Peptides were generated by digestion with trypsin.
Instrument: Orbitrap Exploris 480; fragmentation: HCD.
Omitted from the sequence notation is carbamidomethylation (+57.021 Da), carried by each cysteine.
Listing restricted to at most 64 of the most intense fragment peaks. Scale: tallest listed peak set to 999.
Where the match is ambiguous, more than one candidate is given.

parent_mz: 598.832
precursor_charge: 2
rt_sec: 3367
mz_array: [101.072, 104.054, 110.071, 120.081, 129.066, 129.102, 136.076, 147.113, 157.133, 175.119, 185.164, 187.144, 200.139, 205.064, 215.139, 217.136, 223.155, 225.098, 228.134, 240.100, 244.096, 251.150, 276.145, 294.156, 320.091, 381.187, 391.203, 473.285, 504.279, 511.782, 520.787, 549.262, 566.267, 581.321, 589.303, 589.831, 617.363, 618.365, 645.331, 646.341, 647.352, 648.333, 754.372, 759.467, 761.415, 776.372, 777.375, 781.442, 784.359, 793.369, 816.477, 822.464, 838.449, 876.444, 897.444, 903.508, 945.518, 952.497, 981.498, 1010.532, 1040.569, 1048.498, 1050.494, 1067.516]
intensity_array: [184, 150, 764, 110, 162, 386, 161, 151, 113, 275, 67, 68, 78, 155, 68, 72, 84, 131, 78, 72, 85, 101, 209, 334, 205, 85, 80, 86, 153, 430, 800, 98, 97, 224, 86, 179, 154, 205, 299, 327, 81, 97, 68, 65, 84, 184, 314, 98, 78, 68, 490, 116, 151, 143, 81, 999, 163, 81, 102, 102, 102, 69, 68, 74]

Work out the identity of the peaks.
175.119: y(1) +R, 816.477: y(7), 903.508: y(8) +S, 1040.569: y(9) +H, 520.787: y(9)^2, 294.156: b(3) +GVH, 381.187: b(4) +S, 511.782: b(10)^2, 129.102: a(2), 589.831: parent-H2O^2, 200.139: internal IN-CO, 225.098: internal HS, 228.134: internal IN, 104.054: M immonium, 110.071: H immonium

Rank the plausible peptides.
GVHSGINMILR
Conf.: 0.99
Alternatives: none close
Probable co-eluting peptide: M(ox)GDVMGDLQGR/2 at m/z 597.76, with 205.064: b(2), 320.091: b(3), 473.285: y(4), 645.331: y(6), 776.372: y(7)